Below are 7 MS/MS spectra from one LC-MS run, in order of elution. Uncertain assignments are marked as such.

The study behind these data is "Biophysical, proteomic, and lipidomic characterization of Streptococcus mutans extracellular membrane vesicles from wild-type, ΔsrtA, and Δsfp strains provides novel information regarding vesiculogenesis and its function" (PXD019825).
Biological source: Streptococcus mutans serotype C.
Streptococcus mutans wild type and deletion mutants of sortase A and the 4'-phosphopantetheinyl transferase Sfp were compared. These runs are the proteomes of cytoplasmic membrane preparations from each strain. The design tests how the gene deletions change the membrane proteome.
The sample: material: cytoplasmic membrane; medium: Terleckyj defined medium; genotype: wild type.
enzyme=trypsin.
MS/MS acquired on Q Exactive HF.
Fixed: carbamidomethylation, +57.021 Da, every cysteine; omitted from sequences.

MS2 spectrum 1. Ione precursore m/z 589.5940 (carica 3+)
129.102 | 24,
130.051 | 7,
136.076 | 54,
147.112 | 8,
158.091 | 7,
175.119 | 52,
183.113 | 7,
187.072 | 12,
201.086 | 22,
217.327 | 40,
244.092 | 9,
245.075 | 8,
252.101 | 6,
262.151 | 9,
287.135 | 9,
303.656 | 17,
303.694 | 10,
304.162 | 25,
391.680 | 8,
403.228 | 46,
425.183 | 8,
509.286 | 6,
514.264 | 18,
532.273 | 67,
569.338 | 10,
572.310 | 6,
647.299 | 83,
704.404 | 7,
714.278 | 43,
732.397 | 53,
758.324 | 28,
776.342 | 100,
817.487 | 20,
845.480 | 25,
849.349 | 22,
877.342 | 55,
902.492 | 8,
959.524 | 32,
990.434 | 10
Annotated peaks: y1 = 175.119, y2 = 304.162, y3 = 403.228, y4 = 532.273, y5 = 647.299, y6 = 776.342, b6 = 714.278, b7 = 877.342, b8 = 990.434, y1-NH3 = 158.091, y2-NH3 = 287.135, y4-H2O = 514.264, y6-H2O = 758.324, a7 = 849.349, internal-AD = 187.072, internal-NE = 244.092, internal-ED = 245.075, imm Y = 136.076
Proposed sequence: FNEHADYLEDEVER isolated at M+1 - very strong, 99%

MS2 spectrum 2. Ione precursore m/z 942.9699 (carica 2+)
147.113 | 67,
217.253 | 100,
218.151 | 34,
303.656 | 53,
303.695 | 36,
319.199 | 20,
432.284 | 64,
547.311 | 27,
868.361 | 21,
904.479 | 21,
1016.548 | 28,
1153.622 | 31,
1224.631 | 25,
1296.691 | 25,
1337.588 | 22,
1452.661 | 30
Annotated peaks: y1 = 147.113, y2 = 218.151, y3 = 319.199, y4 = 432.284, y5 = 547.311, y9 = 1016.548, y10 = 1153.622, b14 = 1452.661
Proposed sequence: ADSDSLAAHLDQLDLTAK isolated at M+1 - strong, 90%

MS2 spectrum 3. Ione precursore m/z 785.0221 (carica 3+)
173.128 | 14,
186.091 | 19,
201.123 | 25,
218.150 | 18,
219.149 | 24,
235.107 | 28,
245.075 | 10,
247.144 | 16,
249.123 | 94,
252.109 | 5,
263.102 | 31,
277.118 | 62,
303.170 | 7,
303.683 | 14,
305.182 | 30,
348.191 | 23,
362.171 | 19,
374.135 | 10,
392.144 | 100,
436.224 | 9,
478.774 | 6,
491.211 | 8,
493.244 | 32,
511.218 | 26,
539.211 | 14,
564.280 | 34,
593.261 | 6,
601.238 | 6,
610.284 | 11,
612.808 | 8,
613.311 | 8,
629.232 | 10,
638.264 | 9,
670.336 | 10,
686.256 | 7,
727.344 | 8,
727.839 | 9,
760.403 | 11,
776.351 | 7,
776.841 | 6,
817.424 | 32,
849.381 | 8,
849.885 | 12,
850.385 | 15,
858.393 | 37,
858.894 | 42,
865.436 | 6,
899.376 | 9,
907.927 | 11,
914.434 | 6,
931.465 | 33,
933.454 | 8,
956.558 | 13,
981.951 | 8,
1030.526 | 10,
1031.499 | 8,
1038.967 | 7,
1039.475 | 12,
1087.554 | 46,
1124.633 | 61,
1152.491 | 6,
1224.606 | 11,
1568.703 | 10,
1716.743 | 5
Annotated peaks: y2 = 218.150, y3 = 305.182, y4 = 436.224, y5 = 493.244, y6 = 564.280, y8 = 760.403, y9 = 817.424, y10 = 931.465, y11 = 1030.526, y12 = 1087.554, y13 = 1224.606, y13^2 = 612.808, y15^2 = 727.839, y16 = 1568.703, y17^2 = 858.393, y18^2 = 907.927, y20^2 = 1038.967, b2 = 277.118, b3 = 392.144, b4 = 539.211, y2-NH3 = 201.123, y10-NH3 = 914.434, y16-NH3^2 = 776.351, y17-H2O^2 = 849.381, y17-NH3^2 = 849.885, b3-H2O = 374.135, a2 = 249.123, a4 = 511.218, internal-FV-CO = 219.149, internal-DF-CO = 235.107, internal-ED = 245.075, internal-FV = 247.144, internal-DF = 263.102, internal-DFV = 362.171, internal-EDFV = 491.211, y13^2 isotope = 613.311, y17-NH3^2 isotope = 850.385, y17^2 isotope = 858.894, y20^2 isotope = 1039.475
Proposed sequence: FEDFVFNDN(+0.98)HGVNGPVAGMSAK - weak, 50% or FEDFVFN(+0.98)DNHGVNGPVAGMSAK - weak, 45%
Too few site-determining ions to place the modification firmly.

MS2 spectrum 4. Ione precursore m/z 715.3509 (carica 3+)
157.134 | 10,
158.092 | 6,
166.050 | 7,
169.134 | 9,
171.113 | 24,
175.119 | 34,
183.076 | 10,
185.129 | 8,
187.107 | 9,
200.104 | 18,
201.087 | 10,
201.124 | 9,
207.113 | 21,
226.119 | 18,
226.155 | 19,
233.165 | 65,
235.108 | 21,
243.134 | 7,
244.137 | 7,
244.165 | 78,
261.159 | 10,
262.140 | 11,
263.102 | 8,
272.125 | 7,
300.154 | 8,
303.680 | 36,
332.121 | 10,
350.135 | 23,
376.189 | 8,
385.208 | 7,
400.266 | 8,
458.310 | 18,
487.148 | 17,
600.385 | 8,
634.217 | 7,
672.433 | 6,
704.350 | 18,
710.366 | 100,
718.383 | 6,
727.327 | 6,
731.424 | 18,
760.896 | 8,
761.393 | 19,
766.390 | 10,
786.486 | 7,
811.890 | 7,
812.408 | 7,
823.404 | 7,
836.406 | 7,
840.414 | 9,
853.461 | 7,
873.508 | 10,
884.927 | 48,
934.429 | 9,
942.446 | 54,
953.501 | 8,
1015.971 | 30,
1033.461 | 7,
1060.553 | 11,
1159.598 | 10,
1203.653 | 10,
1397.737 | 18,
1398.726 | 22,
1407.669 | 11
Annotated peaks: y1 = 175.119, y4 = 458.310, y6 = 672.433, y7 = 786.486, y8 = 873.508, y12 = 1397.737, y15^2 = 884.927, y16^2 = 942.446, y17^2 = 1015.971, b2 = 261.159, b3 = 376.189, y1-NH3 = 158.092, a2 = 233.165, internal-DFS-H2O = 332.121, internal-DFS = 350.135
Proposed sequence: IFDFSDPYYTSNTLLAVR and a sodium ion in place of a proton (+21.982 Da), position not fixed by the fragments - strong, 90%

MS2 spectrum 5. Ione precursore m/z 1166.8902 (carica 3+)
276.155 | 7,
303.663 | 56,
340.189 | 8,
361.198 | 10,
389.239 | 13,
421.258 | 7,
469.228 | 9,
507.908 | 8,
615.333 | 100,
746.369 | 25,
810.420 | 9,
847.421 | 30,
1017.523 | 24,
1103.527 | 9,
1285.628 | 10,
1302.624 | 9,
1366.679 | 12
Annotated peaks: y2 = 276.155, y3 = 389.239, y5 = 615.333, y6 = 746.369, y7 = 847.421, y9 = 1017.523, b4 = 421.258, b7 = 810.420, b11 = 1302.624, internal-PEI = 340.189, internal-PEIE = 469.228
Proposed sequence: VLHALEM(+15.99)YESLQASIEEGDSNFGITMPEIEK isolated at M+2 - strong, 85% or anything else - very weak, 15%

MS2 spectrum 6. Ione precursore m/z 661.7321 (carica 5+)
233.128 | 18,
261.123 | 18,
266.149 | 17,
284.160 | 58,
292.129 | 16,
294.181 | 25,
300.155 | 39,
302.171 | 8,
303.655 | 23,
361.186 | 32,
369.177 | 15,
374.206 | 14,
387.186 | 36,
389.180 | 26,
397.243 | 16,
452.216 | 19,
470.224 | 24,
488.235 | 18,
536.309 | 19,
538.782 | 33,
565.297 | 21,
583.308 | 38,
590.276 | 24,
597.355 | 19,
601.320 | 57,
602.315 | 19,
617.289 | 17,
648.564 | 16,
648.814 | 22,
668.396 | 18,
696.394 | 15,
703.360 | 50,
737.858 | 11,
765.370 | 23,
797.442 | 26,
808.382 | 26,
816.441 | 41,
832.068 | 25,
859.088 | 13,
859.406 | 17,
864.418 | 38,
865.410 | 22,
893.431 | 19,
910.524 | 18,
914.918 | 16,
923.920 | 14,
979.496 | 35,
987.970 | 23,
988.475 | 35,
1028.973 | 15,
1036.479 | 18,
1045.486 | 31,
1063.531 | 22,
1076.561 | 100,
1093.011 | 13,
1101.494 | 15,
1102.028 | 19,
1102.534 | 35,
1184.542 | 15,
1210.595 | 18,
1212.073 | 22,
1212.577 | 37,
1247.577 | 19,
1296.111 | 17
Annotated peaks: y2 = 294.181, y4 = 536.309, y6 = 765.370, y7 = 893.431, y9 = 1063.531, y10 = 1210.595, y14^2 = 859.406, y15^2 = 923.920, y16^2 = 987.970, y17^2 = 1045.486, y18^2 = 1102.028, y20^2 = 1212.073, y20^3 = 808.382, y21^2 = 1247.577, y21^3 = 832.068, y22^2 = 1296.111, y22^3 = 864.418, b3 = 302.171, b6 = 601.320, y15-H2O^2 = 914.918, y17-H2O^2 = 1036.479, y18-H2O^2 = 1093.011, b3-H2O = 284.160, b4-H2O = 397.243, b6-H2O = 583.308, b7-H2O = 696.394, internal-AGY = 292.129, internal-IAD = 300.155, internal-SIAD = 387.186, internal-PAGY = 389.180, internal-PAGYID = 617.289, y16^2 isotope = 988.475, y18^2 isotope = 1102.534, y20^2 isotope = 1212.577
Proposed sequence: ITSIADIPAGYIDKENELIFGIQNDELFK + a calcium ion in place of two protons (+37.947 Da) (site open) - strong, 90%

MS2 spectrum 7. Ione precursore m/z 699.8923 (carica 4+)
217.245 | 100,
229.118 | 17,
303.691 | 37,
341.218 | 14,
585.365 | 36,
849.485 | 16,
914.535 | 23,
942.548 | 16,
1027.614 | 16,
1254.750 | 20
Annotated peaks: y5 = 585.365, y8 = 914.535, y9 = 1027.614, y11 = 1254.750, b2 = 229.118, internal-LIN = 341.218
Proposed sequence: LDIDVDELSVSELINLISKNPSLLR isolated at M+1 - weak, 55% or LDIDVDELSVSELIN(+0.98)LISKNPSLLR - very weak, 5% or anything else - weak, 40%
Deamidation and a 13C precursor both add about 1 Da.